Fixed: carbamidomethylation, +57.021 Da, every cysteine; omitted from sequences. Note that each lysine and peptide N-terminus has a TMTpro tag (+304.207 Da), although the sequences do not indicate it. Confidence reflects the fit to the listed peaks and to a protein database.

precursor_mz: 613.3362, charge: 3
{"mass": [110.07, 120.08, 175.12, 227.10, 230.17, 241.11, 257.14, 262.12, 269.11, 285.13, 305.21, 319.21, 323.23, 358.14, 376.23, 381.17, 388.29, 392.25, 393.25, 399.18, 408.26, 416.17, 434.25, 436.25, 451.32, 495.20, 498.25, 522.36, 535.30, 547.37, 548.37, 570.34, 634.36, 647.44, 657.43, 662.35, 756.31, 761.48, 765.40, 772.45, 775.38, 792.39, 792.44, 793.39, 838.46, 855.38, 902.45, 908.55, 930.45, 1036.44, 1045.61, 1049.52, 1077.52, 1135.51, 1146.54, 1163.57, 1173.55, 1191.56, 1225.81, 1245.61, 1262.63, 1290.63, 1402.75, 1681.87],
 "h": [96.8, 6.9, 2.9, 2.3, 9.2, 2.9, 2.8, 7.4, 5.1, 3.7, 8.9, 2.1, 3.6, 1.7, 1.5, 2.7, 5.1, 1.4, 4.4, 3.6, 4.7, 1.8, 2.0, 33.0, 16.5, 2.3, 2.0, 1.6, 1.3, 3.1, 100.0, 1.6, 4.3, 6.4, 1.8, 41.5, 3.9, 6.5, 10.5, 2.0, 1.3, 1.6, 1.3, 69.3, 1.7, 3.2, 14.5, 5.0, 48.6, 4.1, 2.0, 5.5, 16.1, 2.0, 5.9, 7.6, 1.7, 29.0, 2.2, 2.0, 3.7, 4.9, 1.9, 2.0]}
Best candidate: MPEMHFNVPK
Chance of being right: 99%
PTMs: only the fixed ones
Theoretical neutral mass: 1836.9876 Da
Matched intensity: 89%
Bond coverage: 8 of 9
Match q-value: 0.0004
Protein: LOW QUALITY PROTEIN: neuroblast differentiation-associated protein AHNAK-like (LOC103063636, A0A9F5N5L0)
Measured neutral mass: 1836.987 Da
Order not fixed by the main ion series: P2-E3
Ion assignments: y2+ 548.37, immonium H 110.07, b4+ 793.39, b5+ 930.45, b3+ 662.35, b1+ 436.25, b7+ 1191.56, y1+ 451.32, b6+ 1077.52, a5+ 902.45, a4+ 765.40, intact tag 305.21, a7+ 1163.57, int(FN) 262.12, immonium F 120.08, y4+ 761.48, y3+ 647.44, a6+ 1049.52, int(MH) 269.11, y5+ 908.55, b8+ 1290.63, a1+ 408.26, a3+ 634.36, int(PEMHFN) 756.31, int(HF) 285.13, a8+ 1262.63, int(HFN) 399.18, int(MH-CO) 241.11, int(HF-CO) 257.14, int(PEMH) 495.20, int(PE) 227.10, y6+ 1045.61, int(HFNV) 498.25, y9+ 1402.75, int(MHF) 416.17, b7-H2O+ 1173.55, int(PEM) 358.14, b4-H2O+ 775.38

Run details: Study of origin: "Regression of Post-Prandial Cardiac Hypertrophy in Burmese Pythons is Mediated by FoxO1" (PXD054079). Sample species: Python bivittatus. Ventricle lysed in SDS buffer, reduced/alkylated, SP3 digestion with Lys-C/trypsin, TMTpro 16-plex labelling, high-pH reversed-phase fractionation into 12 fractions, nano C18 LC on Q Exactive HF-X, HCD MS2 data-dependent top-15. Recorded for this sample: material: heart ventricle tissue; mixed: pooled feeding timepoints (TMT multiplex). Protease: trypsin. These spectra were measured on Q Exactive HF-X. Fragment m/z values are singly charged equivalents where a charge could be assigned, and as recorded otherwise.